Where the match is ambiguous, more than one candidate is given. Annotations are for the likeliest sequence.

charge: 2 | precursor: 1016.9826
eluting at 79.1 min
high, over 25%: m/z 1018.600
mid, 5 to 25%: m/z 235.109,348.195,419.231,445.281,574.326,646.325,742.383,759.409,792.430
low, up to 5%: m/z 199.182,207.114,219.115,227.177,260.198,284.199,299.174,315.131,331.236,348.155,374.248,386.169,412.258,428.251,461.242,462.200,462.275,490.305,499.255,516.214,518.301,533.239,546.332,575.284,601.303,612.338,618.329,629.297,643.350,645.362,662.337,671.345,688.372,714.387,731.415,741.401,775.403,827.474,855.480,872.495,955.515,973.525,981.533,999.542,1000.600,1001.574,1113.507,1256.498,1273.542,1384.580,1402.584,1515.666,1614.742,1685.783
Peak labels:
b3: 348.195
b4: 419.231
b2: 235.109
y10: 1113.507
y13: 1515.666
y12: 1402.584
a2: 207.114
b5: 518.301
y11: 1273.542
y2: 260.198
y6: 662.337
y11-NH3: 1256.498
y14: 1614.742
a5: 490.305
y12-H2O: 1384.580
y15: 1685.783
Proposed peptide: AYLAVIEC(+57.02)PC(+57.02)GHSAN(+0.98)EIK [weak, 50%]; alternatively another sequence or form [weak, 50%]
Observed mass: 2031.951 Da

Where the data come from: This sample is of Bombyx mori origin. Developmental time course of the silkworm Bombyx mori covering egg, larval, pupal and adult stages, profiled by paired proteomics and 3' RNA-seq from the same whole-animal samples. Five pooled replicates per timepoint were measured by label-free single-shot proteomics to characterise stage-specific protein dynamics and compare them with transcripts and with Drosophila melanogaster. Peptides were produced with trypsin as the protease. Tandem mass spectra were obtained on Orbitrap Exploris 480 by means of HCD fragmentation.